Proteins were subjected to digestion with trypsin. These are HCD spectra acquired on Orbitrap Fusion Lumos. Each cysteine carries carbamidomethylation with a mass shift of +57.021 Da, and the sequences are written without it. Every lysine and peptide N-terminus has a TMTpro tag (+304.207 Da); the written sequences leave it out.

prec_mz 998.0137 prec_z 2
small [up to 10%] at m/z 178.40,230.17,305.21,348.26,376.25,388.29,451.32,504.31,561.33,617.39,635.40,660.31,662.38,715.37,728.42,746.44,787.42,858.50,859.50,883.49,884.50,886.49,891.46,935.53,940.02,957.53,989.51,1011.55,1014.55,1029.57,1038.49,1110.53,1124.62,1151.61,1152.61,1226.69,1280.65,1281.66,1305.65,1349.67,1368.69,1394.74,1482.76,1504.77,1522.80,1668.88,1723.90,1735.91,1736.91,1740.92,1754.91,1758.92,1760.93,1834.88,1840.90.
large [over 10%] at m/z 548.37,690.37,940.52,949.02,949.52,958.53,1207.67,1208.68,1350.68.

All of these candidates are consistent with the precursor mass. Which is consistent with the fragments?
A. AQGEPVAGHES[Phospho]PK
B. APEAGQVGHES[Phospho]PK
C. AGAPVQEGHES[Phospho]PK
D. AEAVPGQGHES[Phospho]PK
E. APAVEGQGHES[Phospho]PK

Choose A, AQGEPVAGHES[Phospho]PK.

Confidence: high, 99%
Peak identities:
- 305.21: intact tag
- 348.26: a1
- 376.25: b1
- 451.32: y1
- 504.31: b2
- 548.37: y2
- 561.33: b3
- 617.39: y3-H3PO4
- 662.38: a4
- 690.37: b4
- 715.37: y3
- 746.44: y4-H3PO4
- 787.42: b5
- 858.50: a6
- 883.49: y5-H3PO4
- 886.49: b6
- 949.02: prec-H3PO4^2
- 957.53: b7
- 1011.55: y7-H3PO4
- 1014.55: b8
- 1038.49: y6
- 1151.61: b9
- 1152.61: b9+i
- 1207.67: y9-H3PO4
- 1208.68: y9-H3PO4+i
- 1280.65: b10
- 1305.65: y9
- 1349.67: b11-H3PO4
- 1350.68: b11-H3PO4+i